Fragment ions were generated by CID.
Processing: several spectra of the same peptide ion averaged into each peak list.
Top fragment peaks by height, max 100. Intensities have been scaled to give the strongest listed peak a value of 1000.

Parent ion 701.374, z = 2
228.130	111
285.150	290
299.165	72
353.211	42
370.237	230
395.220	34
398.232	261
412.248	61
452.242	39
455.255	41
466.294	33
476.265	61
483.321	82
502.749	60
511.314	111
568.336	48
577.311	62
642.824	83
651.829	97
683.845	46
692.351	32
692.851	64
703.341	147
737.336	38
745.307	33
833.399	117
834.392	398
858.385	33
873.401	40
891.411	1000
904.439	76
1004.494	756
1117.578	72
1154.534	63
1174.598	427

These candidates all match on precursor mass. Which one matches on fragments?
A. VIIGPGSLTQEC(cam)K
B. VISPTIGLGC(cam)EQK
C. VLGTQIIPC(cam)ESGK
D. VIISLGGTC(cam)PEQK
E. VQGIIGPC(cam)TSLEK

E fits best.

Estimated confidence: near certain
Peaks accounted for:
476.265 → y4+
577.311 → y5+
737.336 → y6+
834.392 → y7+
891.411 → y8+
1004.494 → y9+
502.749 → y9++
1117.578 → y10+
1174.598 → y11+
651.829 → y12++
228.130 → b2+
285.150 → b3+
398.232 → b4+
511.314 → b5+
568.336 → b6+
873.401 → y8-H2O+
642.824 → y12-H2O++
370.237 → a4+
483.321 → a5+
692.351 → prec-H2O++
692.851 → prec-NH3++
299.165 → int QGI
412.248 → int QGII